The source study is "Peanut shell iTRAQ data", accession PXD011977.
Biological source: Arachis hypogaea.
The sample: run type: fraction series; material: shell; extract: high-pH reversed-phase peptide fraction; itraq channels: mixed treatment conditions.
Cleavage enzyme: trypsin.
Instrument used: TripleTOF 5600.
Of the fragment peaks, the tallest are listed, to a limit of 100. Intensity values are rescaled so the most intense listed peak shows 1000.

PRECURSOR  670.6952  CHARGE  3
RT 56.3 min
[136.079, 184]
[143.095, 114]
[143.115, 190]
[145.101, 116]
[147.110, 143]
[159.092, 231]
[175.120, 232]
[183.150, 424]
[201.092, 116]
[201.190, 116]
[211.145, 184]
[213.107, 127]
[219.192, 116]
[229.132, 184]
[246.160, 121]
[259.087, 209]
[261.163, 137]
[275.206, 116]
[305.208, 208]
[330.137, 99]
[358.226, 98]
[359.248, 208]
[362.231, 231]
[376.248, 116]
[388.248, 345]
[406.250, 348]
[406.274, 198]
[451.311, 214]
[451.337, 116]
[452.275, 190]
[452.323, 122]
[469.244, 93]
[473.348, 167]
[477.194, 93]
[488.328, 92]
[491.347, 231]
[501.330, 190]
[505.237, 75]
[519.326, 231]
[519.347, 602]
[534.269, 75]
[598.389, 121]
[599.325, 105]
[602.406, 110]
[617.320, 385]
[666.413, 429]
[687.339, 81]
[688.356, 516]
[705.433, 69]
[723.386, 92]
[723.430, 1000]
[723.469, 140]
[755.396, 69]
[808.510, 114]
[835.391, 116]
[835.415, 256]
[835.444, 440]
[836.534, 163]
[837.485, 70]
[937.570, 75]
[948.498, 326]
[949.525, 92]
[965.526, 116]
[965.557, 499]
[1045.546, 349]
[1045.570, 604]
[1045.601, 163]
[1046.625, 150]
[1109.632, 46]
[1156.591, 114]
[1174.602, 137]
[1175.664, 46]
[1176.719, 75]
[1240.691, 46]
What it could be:
1. [+304.2054]-TIFGIEPLFAEEIAR (99%)
PTMs: an iTRAQ 8-plex tag on the N-terminus; Molecular formula: C87[13C]7H148N21[15N]O26; Calculated monoisotopic mass: 2009.1140 Da; Precursor error: -25.0 ppm; Explained intensity: 49%; Observed mass: 2009.064 Da; Stretches of unproven order: T1-I2, E11-I13
Labelled peaks: 723.43 b4, 1045.57 y9, 519.35 b2, 688.36 y6, 965.56 b6, 835.44 y7, 666.41 b3, 183.15 internal-PL-28, 617.32 y5, 948.50 y8, 175.12 y1, 491.35 a2, 501.33 b2-18, 211.15 internal-PL, 229.13 y2-17, 836.53 b5, 1174.60 y10, 246.16 y2, 1156.59 y10-18, 599.33 y5-18, 687.34 internal-PLFAEE, 937.57 a6, 705.43 b4-18